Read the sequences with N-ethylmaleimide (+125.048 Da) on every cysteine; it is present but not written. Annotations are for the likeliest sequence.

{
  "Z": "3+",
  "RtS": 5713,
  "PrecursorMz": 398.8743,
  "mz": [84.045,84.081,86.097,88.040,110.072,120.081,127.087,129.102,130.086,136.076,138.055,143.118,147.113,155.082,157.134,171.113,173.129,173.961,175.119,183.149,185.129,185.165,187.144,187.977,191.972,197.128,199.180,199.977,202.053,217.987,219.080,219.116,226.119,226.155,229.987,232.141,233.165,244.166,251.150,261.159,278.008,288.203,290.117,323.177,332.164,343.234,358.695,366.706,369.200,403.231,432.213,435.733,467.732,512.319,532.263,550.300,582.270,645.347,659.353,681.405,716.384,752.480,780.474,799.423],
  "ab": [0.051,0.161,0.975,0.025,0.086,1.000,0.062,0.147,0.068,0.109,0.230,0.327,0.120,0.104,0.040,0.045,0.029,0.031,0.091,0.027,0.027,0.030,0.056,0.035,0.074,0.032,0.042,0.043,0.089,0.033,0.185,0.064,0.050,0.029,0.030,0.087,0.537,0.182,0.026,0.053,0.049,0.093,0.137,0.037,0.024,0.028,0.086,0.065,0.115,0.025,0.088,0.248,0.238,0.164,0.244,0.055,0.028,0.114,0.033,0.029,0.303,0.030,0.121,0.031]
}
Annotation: 120.08 imm(F) | 86.10 imm(L/I) | 233.17 a2 | 716.38 y6 | 435.73 y8-CH4SO(2+) | 532.26 y4 | 467.73 y8(2+) | 219.08 int. AM(+15.99) | 290.12 int. AM(+15.99)A | 369.20 y3 | 645.35 y5 | 136.08 imm(Y) | 175.12 y1 | 432.21 y7(2+) | 232.14 y2 | 110.07 imm(H) | 358.70 y6(2+) | 261.16 b2 | 157.13 int. IA-CO | 323.18 y5(2+) | 799.42 y7-CH4SO | 185.13 int. IA | 332.16 int. IAM(+15.99)
First choice: FIAM(+15.99)ALYHGR
Posterior probability: 0.99
Mods: oxidation on M4
Elemental formula: C55H83N15O13S
Calculated monoisotopic mass: 1193.6015 Da
Bonds covered: 8 of 9
Precursor neutral mass: 1193.601 Da
Residues whose order the peaks leave open: F1-I2

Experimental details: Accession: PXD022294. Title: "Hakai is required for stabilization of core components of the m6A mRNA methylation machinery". The sample originates from Drosophila melanogaster. The sample: strain: S2R+; material: cells; genotype: control knockdown (lacZ dsRNA). Enzyme: trypsin. MS/MS on Q Exactive Plus, fragmentation by HCD.